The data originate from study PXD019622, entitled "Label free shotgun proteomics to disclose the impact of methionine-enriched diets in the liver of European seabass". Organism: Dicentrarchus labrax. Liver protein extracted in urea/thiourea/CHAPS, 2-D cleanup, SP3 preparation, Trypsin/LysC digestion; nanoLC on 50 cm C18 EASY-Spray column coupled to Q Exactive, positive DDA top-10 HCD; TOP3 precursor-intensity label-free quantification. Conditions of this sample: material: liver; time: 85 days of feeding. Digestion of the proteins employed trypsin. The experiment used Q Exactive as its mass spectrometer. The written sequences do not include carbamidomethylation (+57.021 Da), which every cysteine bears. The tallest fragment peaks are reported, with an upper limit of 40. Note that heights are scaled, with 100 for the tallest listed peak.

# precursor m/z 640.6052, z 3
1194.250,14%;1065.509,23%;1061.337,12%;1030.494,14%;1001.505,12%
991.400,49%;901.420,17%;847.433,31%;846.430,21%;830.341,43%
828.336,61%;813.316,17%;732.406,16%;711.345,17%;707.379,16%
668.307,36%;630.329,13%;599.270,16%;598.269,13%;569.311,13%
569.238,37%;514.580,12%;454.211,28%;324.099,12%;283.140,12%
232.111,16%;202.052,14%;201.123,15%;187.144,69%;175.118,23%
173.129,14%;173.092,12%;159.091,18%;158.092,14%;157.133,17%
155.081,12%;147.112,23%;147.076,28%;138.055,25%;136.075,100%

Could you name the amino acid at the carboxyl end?
The residue is lysine (K).

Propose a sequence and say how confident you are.
FTSHENNVYCVDCFK
Confidence: 99%
Next best: nothing close

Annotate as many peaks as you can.
136.075 Y immonium | 147.112 y(1) | 324.099 int(YC) | 454.211 y(3) | 569.238 y(4) | 668.307 y(5) | 813.316 b(7)-NH3 | 828.336 y(6) | 830.341 b(7) | 991.400 y(7)